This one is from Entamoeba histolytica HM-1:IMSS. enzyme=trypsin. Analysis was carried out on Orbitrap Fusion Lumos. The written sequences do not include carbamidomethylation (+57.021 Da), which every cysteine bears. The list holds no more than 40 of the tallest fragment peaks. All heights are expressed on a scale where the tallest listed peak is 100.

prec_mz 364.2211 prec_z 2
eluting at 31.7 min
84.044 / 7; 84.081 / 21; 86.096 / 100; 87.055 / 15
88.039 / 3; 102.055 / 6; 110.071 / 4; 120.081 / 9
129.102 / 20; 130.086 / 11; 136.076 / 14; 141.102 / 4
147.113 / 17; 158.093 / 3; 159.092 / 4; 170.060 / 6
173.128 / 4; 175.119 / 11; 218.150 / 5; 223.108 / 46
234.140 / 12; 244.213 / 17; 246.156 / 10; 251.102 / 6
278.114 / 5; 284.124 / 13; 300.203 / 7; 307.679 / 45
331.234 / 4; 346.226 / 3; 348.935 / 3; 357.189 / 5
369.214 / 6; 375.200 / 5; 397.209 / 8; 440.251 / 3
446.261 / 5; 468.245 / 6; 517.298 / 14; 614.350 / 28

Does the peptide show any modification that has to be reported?
Modifications to report: none.

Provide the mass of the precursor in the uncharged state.
The m/z less the proton mass (1.00728), all multiplied by 2, is 726.428 Da.

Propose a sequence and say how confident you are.
IPADIAK (99%)

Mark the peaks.
immonium L/I at 86.096, y6^2 at 307.679, y6 at 614.350, immonium K-NH3 at 84.081, y1-H2O at 129.102, y1 at 147.113, y5 at 517.298, internal PAD at 284.124, y1-NH3 at 130.086, b4 at 397.209, internal PADIA at 468.245, a4 at 369.214, y4 at 446.261, y2 at 218.150, y3 at 331.234, immonium D at 88.039

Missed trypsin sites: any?
None were missed.

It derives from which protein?
WD domain containing protein (EHI_103410, A0A8U0WQ03), residues 939 to 945.